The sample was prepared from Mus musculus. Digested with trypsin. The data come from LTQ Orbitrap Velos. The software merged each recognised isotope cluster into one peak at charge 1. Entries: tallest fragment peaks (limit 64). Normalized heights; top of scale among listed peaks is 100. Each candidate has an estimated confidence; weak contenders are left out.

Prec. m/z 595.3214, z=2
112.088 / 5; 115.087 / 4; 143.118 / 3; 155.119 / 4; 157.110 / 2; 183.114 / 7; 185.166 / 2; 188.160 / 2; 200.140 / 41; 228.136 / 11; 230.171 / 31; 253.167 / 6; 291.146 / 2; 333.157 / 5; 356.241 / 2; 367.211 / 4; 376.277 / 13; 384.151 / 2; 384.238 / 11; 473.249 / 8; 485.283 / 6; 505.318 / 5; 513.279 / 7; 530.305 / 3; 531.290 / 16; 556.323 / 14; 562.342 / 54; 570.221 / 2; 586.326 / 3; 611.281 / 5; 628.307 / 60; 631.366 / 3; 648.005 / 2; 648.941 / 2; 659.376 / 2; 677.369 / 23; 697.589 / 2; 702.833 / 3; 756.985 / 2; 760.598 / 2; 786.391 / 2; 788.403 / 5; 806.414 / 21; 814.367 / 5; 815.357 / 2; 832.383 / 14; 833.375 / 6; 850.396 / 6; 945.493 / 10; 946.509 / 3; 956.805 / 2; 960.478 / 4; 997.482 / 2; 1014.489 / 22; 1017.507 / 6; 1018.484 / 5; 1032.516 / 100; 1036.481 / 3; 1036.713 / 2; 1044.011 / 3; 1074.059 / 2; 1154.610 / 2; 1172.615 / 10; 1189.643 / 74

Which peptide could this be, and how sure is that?
#1 NLREDGEK(tmt)	firm

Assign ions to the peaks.
1189.643 is precursor | 628.307 is b5 | 562.342 is y3 | 200.140 is a2 | 230.171 is tag ion | 677.369 is y4 | 806.414 is y5 | 376.277 is y1 | 228.136 is b2 | 384.238 is b3 | 945.493 is y6-NH3 | 473.249 is y6-NH3++ | 513.279 is b4 | 485.283 is a4 | 112.088 is Imm-R-NH3 | 611.281 is b5-NH3 | 814.367 is b7 | 788.403 is y5-H2O | 505.318 is y2 | 367.211 is b3-NH3 | 586.326 is precursor-H2O++ | 356.241 is a3

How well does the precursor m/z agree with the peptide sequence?
Theory gives m/z 595.3224; the error is then -1.6 ppm.

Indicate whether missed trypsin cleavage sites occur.
1, located after R3.